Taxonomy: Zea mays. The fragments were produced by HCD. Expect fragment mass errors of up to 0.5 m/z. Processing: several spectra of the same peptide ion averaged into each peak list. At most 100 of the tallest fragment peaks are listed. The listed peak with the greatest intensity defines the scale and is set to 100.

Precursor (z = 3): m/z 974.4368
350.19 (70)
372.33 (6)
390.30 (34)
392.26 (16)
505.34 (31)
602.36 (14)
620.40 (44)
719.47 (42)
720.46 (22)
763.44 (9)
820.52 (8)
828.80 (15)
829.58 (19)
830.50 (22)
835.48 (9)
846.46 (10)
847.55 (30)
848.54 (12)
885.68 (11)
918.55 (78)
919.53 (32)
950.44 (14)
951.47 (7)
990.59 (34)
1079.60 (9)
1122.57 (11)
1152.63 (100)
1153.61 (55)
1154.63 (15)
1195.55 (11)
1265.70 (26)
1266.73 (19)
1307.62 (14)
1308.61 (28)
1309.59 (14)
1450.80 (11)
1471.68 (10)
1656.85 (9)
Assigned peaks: 1152.63 y11, 918.55 y9, 350.19 b3, 1153.61 y11 13C, 620.40 y6, 719.47 y7, 390.30 y4, 919.53 y9 13C, 505.34 y5, 847.55 y8, 1308.61 b12, 1265.70 y12, 830.50 y8-NH3, 720.46 y7 13C, 828.80 b15²⁺, 602.36 y6-H2O, 1309.59 b12 13C, 848.54 y8 13C, 1122.57 b10, 1450.80 y14, 885.68 b16²⁺, 1471.68 b13, 1656.85 b15, 372.33 y4-H2O
Potential peptides:
1. ADYLDEDDGKGEYGQIYAAQVDDGSKV: 90%
Modifications: none
Theoretical neutral mass: 2920.2887 Da
Intensity explained: 79%
Bonds covered: 12 of 26